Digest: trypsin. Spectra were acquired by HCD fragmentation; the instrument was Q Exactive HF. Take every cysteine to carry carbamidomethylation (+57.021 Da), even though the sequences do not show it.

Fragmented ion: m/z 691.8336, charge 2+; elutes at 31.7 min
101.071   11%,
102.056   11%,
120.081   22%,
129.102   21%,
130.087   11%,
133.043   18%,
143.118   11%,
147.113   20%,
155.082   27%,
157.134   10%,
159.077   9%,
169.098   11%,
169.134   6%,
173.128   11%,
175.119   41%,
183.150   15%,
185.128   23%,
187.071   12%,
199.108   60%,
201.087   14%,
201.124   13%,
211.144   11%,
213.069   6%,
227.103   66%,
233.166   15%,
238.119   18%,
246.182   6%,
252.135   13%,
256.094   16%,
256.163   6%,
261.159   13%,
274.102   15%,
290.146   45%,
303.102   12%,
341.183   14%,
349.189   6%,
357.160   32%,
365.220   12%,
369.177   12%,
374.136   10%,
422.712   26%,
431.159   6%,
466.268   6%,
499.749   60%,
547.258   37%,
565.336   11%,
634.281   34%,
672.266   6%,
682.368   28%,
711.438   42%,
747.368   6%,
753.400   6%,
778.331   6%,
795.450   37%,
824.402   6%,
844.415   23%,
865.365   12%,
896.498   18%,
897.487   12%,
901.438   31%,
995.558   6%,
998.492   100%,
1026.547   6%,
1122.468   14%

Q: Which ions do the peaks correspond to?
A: y1+ +R (175.119); y2+ +D (290.146); y6+ (634.281); y7+ +L (747.368); y8+ +P (844.415); y8++ (422.712); y9+ +G (901.438); y10+ +P (998.492); y10++ (499.749); b2+ +GT (159.077); b3-H2O+ (238.119); int(PGP) (252.135); int(PGPL) (365.220); imm(E) (102.056)

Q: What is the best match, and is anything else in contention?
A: GTPEPGPLSAADDR
Chance of being right: 99%
Competing matches: n/a
Likely interfering peptide: ADSIVTPAPQQVR, charge 2, m/z 691.38; its peaks: b2+ (187.071); b3+ (274.102); y7+ (795.450); y8+ (896.498); y9+ (995.558)